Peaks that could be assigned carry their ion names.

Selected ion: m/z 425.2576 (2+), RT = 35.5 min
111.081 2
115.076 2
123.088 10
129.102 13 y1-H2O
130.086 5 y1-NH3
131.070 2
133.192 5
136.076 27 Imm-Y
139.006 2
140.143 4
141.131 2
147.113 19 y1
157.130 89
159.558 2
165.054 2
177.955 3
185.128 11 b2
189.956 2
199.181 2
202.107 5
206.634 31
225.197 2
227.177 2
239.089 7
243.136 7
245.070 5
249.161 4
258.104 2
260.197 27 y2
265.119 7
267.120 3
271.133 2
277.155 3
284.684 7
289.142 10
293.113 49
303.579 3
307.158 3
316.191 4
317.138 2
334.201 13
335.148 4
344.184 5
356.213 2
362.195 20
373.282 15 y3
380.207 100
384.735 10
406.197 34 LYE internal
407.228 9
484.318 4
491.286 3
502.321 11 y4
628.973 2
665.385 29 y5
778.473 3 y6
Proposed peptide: ALYELLK
Certainty: 99%
Mods: none
Elemental formula: C41H68N8O11
Calculated mass: 848.5008 Da
Matched intensity: 30%
Bonds covered: 6 of 6
Measured neutral mass: 848.501 Da
Residues whose order the peaks leave open: none

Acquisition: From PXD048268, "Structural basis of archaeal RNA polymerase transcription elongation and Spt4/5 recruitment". Sample origin: Pyrococcus furiosus. The protein sample was treated with trypsin for digestion. Mass spectrometer used: Q Exactive HF.